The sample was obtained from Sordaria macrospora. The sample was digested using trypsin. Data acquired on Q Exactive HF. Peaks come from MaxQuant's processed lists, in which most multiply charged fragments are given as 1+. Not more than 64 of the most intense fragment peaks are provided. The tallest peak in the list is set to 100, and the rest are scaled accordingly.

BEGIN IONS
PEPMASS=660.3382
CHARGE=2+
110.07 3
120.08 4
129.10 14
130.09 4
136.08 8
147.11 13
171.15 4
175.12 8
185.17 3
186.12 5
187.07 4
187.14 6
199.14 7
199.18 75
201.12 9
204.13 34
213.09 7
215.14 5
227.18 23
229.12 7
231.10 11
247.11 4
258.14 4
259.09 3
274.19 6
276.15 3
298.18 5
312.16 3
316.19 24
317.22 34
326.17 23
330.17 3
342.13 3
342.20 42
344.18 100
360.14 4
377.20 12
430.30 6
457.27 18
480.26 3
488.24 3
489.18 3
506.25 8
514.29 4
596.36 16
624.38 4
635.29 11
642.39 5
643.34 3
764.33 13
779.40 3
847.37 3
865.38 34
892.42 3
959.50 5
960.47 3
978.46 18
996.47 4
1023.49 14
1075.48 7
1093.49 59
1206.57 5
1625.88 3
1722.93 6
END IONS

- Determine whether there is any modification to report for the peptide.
  None.

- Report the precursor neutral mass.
  By the relation M = (m/z − 1.00728) × 2, M is 1318.662 Da.

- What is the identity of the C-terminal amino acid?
  Residue: lysine (K).

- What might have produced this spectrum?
  LLDLTEEETEK
Probability correct: 99%

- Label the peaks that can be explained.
  344.18: int. LTE; 199.18: a2; 1093.49: y9; 342.20: b3; 865.38: y7; 227.18: b2; 326.17: int. LTE-H2O; 978.46: y8; 129.10: y1-H2O; 147.11: y1; 764.33: y6; 377.20: y3; 635.29: y5; 231.10: int. TE; 201.12: int. LD-CO; 506.25: y4; 1075.48: y9-H2O; 213.09: int. TE-H2O; 229.12: int. LD; 187.14: int. LT-CO; 1206.57: y10; 215.14: int. LT; 130.09: y1-NH3; 360.14: int. TEE; 258.14: y2-H2O; 312.16: int. DLT-H2O; 276.15: y2; 330.17: int. DLT; 488.24: y4-H2O; 259.09: int. EE; 847.37: y7-H2O

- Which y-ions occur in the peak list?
  y1, y2, y3, y4, y5, y6, y7, y8, y9 and y10.

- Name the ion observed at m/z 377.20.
  That peak, m/z 377.20, is y3: the last 3 residues (TEK), charge 1+.